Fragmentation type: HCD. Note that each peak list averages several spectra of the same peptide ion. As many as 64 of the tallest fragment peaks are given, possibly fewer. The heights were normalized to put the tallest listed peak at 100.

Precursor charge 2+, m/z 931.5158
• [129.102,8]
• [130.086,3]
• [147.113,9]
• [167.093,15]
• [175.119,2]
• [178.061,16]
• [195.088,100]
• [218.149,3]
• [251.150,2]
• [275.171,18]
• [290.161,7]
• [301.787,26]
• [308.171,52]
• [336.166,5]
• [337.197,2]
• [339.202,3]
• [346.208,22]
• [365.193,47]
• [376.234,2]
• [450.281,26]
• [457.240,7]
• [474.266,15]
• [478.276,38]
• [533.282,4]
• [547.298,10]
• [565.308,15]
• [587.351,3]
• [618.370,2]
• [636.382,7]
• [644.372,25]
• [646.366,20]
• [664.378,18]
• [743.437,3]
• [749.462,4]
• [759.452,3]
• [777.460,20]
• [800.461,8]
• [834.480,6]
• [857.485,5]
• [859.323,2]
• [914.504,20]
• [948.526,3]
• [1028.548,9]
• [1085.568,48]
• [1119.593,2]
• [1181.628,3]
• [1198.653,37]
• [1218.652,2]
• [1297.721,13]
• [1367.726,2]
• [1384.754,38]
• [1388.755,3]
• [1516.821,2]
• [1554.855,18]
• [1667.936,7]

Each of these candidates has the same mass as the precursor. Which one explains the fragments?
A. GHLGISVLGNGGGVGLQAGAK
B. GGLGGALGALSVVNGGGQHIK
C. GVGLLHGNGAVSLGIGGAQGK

A, sequence GHLGISVLGNGGGVGLQAGAK.

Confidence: almost certain
Ion assignments: 129.102 is y(1)-H2O; 130.086 is y(1)-NH3; 147.113 is y(1); 167.093 is a(2); 195.088 is b(2); 218.149 is y(2); 251.150 is int(HL); 275.171 is y(3); 290.161 is b(3)-H2O; 308.171 is b(3); 337.197 is a(4); 346.208 is y(4); 365.193 is b(4); 450.281 is a(5); 457.240 is y(5)-NH3; 474.266 is y(5); 478.276 is b(5); 547.298 is b(6)-H2O; 565.308 is b(6); 587.351 is y(6); 636.382 is a(7); 644.372 is y(7); 646.366 is b(7)-H2O; 664.378 is b(7); 743.437 is y(8); 749.462 is a(8); 759.452 is b(8)-H2O; 777.460 is b(8); 800.461 is y(9); 834.480 is b(9); 857.485 is y(10); 914.504 is y(11); 948.526 is b(10); 1028.548 is y(12); 1085.568 is y(13); 1119.593 is b(13); 1181.628 is y(14)-NH3; 1198.653 is y(14); 1218.652 is b(14); 1297.721 is y(15); 1367.726 is y(16)-NH3; 1384.754 is y(16); 1388.755 is b(16); 1516.821 is b(17); 1554.855 is y(18); 1667.936 is y(19)